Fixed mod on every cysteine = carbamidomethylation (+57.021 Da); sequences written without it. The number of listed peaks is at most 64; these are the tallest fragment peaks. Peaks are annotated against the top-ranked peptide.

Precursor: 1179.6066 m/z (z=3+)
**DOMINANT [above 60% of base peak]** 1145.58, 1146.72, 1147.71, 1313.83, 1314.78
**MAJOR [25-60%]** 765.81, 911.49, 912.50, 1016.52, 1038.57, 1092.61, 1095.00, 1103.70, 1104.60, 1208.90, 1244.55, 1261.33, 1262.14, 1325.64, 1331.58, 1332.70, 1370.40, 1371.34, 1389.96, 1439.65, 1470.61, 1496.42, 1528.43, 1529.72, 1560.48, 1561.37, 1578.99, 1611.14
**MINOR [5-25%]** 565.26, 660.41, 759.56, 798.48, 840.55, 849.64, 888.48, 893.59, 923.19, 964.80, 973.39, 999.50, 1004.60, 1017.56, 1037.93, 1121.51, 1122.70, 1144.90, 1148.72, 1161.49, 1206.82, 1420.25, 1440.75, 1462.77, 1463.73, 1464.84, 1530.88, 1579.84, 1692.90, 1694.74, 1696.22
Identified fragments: 660.41 y6, 888.48 y8, 1016.52 y9, 1145.58 y10, 1244.55 y11, 1331.58 y12, 1462.77 y13, 1692.90 y15, 1004.60 y18^2, 1208.90 y22^2, 1313.83 y24^2, 1370.40 y25^2, 1470.61 y27^2, 911.49 b9, 1121.51 b11, 1529.72 b15, 765.81 b15^2, 849.64 b17^2, 923.19 b18^2, 973.39 b19^2, 1037.93 b20^2, 1103.70 b21^2, 1261.33 b24^2, 1325.64 b25^2, 1389.96 b26^2, 1439.65 b27^2, 1560.48 b29^2, 1611.14 b30^2, 1696.22 b32^2, 999.50 y9-NH3, 840.55 b17-H2O^2, 912.50 b9 isotope, 1017.56 y9 isotope, 1122.70 b11 isotope, 1332.70 y12 isotope, 1463.73 y13 isotope, 1530.88 b15 isotope
Best match: GPVKTDTVLPIHAEAPAFTEMSVEQEVLETGIK
Reliability: confident, 99%
Runners-up: nothing close
Modified residues: none; Chemical formula: C157H254N38O52S; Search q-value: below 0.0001

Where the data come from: Source species: Magallana gigas. The digesting enzyme was trypsin. The fragments were produced by CID. Low-resolution MS/MS; allow 0.5 m/z on fragment masses.